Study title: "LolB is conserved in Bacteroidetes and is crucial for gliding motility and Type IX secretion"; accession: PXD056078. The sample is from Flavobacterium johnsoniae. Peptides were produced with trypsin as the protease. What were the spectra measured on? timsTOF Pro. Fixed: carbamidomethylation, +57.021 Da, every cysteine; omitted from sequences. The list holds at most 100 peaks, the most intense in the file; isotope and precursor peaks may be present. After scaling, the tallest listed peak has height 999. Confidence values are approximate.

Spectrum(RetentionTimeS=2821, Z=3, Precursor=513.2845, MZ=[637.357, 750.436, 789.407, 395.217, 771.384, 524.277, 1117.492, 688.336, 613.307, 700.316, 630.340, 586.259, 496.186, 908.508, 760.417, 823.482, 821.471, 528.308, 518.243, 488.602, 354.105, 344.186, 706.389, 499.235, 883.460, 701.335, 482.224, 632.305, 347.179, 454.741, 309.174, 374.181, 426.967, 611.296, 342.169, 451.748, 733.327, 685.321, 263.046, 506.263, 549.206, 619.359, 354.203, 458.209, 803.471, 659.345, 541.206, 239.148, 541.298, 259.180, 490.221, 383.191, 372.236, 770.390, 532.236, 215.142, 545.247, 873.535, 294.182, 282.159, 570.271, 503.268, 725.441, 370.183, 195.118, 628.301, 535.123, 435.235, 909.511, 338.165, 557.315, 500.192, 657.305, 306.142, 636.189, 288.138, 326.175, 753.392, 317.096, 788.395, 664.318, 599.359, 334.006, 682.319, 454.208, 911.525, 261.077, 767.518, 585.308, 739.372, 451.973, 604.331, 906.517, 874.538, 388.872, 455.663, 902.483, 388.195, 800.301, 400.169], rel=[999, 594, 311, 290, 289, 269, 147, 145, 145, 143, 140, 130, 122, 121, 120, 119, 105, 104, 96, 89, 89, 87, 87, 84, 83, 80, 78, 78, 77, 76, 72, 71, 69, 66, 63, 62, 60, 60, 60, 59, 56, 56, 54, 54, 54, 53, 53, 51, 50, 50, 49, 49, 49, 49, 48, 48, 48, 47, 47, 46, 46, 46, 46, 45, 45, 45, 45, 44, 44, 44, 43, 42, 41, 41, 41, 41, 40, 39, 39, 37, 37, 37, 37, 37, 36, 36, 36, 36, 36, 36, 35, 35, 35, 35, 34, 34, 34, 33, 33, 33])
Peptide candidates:
- QKMEISALLETFK (confidence 0.99)
Mods: none | Elemental formula: C69H116N16O21S | Calculated monoisotopic mass: 1536.8222 Da | Share of listed intensity explained: 38% | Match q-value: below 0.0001 | Taxon: Flavobacterium johnsoniae
Ion assignments:
* 239.148 = b2-H2O
* 294.182 = y2
* 388.195 = b3
* 499.235 = b4-H2O
* 506.263 = y4-H2O
* 524.277 = y4
* 613.307 = b5-NH3
* 630.340 = b5
* 637.357 = y5
* 750.436 = y6
* 770.390 = b7-H2O
* 771.384 = b7-NH3
* 788.395 = b7
* 803.471 = y7-H2O
* 821.471 = y7
* 883.460 = b8-H2O
* 908.508 = y8
* 909.511 = y8 isotope